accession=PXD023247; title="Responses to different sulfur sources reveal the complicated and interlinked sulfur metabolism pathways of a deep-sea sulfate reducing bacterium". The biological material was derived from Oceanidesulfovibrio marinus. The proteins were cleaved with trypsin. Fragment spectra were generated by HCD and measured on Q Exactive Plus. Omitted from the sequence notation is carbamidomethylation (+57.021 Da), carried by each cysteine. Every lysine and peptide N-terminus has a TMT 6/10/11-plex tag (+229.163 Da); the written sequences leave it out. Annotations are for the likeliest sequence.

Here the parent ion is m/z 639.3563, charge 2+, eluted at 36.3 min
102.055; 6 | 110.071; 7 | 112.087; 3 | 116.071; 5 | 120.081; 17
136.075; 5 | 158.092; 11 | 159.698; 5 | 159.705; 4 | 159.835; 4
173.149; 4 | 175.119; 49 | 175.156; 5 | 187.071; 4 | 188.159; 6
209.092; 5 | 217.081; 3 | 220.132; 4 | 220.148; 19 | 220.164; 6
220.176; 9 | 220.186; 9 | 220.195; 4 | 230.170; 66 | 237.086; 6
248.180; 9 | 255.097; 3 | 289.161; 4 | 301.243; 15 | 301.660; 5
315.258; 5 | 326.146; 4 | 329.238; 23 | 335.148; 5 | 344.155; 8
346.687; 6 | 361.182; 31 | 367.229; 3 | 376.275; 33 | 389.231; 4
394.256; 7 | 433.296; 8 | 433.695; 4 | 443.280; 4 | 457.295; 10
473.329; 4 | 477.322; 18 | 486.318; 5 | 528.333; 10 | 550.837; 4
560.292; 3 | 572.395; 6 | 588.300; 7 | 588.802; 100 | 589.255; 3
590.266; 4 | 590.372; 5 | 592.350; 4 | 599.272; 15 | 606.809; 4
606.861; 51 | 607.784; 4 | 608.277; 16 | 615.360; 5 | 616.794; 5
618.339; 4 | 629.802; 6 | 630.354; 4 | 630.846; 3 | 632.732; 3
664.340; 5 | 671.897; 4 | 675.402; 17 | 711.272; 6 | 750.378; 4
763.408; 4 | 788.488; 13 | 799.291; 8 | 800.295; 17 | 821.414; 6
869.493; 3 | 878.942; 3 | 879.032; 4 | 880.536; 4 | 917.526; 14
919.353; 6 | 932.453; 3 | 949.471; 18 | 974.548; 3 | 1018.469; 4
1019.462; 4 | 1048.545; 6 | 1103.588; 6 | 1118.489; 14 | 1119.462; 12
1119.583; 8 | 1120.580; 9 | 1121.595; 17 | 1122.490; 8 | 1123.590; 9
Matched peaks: y1 +R = 175.119, y3 +GE = 361.182, y6 +FLE = 750.378, y7 +A = 821.414, y8 +Q = 949.471, b1 +V = 329.238, b2 +Q = 457.295, b3 +A = 528.333, b4 +F = 675.402, b5 +L = 788.488, b6 +E = 917.526, b7 +G = 974.548, b8 +E = 1103.588, y1-NH3 = 158.092, y3-NH3 = 344.155, y8-NH3 = 932.453, a1 = 301.243, precursor-H2O^2 = 630.354, precursor-NH3^2 = 630.846, E immonium = 102.055, R-NH3 immonium = 112.087, F immonium = 120.081, cleaved tag = 230.170
Possible sequences:
* VQAFLEGER 0.99
Mods: only the fixed ones; Formula: C54[13C]4H93N14[15N]O17; Precursor error: +0.2 ppm; Source protein: Nicotinate phosphoribosyltransferase (DQK91_17175, A0A6P1ZCP4); Protein positions: 316-324; Precursor neutral mass: 1276.698 Da